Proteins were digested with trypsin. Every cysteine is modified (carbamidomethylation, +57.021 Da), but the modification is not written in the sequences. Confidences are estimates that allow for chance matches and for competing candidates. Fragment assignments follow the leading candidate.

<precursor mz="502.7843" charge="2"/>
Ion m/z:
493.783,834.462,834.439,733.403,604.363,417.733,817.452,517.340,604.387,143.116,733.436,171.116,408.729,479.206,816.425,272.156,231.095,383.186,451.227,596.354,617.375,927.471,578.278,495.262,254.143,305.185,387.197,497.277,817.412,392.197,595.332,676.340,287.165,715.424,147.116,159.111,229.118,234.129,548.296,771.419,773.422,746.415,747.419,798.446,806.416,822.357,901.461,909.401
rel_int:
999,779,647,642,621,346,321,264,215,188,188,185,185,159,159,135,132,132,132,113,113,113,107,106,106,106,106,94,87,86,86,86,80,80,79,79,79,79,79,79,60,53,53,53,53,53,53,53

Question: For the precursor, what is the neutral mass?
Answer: 1003.554 Da = 2 × (m/z − 1.00728).

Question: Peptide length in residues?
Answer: Its length is 10 residues.

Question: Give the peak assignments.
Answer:
a_2	143.116
b_2	171.116
b_3	272.156
y_3	305.185
b_4-H2O	383.186
y_8-H2O++	408.729
y_8++	417.733
precursor-H2O++	493.783
y_5	517.340
y_6	604.363
y_7	733.403
b_8	771.419
y_8	834.462

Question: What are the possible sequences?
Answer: GLTESVLASK
Chance of being right: 99%